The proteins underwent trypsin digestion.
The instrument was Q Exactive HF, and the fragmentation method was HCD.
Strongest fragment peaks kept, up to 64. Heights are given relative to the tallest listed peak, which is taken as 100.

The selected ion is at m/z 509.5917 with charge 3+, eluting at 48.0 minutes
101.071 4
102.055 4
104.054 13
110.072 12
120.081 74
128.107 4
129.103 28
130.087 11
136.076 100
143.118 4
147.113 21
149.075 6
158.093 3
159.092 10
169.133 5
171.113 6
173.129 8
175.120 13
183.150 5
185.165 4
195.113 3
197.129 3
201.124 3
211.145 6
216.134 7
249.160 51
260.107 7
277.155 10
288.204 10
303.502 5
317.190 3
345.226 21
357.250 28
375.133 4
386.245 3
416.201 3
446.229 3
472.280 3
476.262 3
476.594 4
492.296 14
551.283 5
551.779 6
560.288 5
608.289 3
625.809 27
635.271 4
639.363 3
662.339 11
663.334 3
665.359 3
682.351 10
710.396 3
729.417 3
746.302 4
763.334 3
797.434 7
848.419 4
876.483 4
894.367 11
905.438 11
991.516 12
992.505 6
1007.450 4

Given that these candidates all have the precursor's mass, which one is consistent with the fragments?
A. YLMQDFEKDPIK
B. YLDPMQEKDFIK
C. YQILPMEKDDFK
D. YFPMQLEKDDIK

A fits best. b and y ion matches: 10 for A, 4 for B, 2 for C and 3 for D.

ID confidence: 0.99
Ions assigned:
ion	m/z
Imm-Y	136.08
Imm-F	120.08
a2	249.16
y1-H2O	129.10
y3	357.25
y10²⁺	625.81
y1	147.11
Imm-M	104.05
y8	991.52
y1-NH3	130.09
y11²⁺	682.35
b2	277.16
MQ internal	260.11
PI internal	211.15
y9-NH3²⁺	551.78
y9-H2O²⁺	551.28
y9²⁺	560.29
PI-CO internal	183.15
Imm-Q	101.07
Imm-E	102.06
y7	876.48
MQD internal	375.13
y4	472.28
y6	729.42